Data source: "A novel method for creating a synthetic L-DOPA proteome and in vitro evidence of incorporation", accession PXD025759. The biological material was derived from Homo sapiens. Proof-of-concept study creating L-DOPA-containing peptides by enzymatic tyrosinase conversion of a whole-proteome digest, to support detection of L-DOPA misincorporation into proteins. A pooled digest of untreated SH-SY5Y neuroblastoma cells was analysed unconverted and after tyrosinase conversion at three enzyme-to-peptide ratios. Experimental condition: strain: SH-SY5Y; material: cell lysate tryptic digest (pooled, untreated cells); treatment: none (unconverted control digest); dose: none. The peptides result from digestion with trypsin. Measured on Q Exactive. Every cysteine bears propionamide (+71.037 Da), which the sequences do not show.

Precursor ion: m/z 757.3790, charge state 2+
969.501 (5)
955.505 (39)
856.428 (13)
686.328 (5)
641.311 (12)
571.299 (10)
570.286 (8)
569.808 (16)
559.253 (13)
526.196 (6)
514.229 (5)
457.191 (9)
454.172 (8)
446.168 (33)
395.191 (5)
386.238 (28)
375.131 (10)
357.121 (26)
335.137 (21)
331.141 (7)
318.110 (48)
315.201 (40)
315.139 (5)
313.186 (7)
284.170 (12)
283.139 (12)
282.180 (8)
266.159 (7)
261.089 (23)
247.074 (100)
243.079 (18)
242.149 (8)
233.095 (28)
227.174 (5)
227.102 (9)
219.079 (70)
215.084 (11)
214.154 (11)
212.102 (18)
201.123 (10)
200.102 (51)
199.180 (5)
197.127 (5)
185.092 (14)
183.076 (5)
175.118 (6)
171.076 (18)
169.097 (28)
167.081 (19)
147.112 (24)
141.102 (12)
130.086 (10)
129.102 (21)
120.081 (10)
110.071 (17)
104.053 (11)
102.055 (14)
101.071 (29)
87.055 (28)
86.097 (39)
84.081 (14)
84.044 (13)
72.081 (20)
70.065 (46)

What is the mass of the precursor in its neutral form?
1512.743 Da, the result of (m/z minus 1.00728) times 2.

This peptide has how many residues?
14 residues in total.

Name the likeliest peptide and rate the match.
DMAQLPETEIAPAK
Reliability: confident

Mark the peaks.
147.112 y1, 315.201 y3, 386.238 y4, 955.505 y9, 247.074 b2, 318.110 b3, 446.168 b4, 559.253 b5, 129.102 y1-H2O, 130.086 y1-NH3, 201.123 y2-NH3, 219.079 a2, 141.102 internal AP-CO, 169.097 internal AP, 200.102 internal AQ, 214.154 internal QL-CO, 227.102 internal PE, 242.149 internal QL, 282.180 internal IAP, 313.186 internal AQL, 331.141 internal MAQ, 457.191 internal PETE, 641.311 internal PETEIA, 70.065 immonium P, 84.044 immonium E-H2O, 84.081 immonium K-NH3, 86.097 immonium L/I, 101.071 immonium Q, 102.055 immonium E, 104.053 immonium M

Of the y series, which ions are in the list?
y1, y3, y4 and y9.

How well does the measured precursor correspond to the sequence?
Error -3.9 ppm vs. calculated m/z 757.3820.